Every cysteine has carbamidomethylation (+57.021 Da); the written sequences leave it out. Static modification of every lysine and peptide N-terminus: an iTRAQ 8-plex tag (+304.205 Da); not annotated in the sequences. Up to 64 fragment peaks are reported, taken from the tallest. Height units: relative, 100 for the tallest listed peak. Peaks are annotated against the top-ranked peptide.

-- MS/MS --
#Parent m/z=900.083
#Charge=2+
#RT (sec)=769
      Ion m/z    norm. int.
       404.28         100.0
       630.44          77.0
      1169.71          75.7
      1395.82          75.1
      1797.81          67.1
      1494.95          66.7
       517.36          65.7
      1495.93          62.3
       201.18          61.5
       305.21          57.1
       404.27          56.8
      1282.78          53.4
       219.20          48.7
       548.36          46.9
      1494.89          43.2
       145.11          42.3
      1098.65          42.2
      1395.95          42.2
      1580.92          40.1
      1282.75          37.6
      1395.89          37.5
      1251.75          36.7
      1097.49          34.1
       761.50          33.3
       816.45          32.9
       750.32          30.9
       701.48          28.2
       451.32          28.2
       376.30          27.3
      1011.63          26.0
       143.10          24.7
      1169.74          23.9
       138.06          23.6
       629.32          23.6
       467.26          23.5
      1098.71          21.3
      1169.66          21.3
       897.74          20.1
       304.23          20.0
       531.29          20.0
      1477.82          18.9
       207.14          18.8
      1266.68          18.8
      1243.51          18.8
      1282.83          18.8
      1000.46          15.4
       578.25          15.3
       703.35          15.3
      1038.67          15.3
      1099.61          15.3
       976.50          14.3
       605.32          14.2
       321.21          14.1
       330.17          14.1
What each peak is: y(1) +K 451.32, y(2) +P 548.36, y(4) +GR 761.50, y(6) +HL 1011.63, y(7) +S 1098.65, y(8) +A 1169.71, y(9) +L 1282.78, y(10) +I 1395.89, b(1) +V 404.28, b(2) +I 517.36, b(3) +L 630.44, b(4) +A 701.48, b(7) +SHL 1038.67, cleaved tag 305.21
Leading candidate: VILASHLGRPK - 99%
Chemical formula: C68[13C]14H143N23[15N]2O19
Share of listed intensity explained: 36%
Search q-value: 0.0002
Measured neutral mass: 1798.151 Da

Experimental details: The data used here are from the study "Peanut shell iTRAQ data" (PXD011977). The sample originates from Arachis hypogaea. Recorded for this sample: run type: fraction series; material: shell; extract: high-pH reversed-phase peptide fraction; itraq channels: mixed treatment conditions. Proteins were subjected to digestion with trypsin. The peptides were measured on TripleTOF 5600.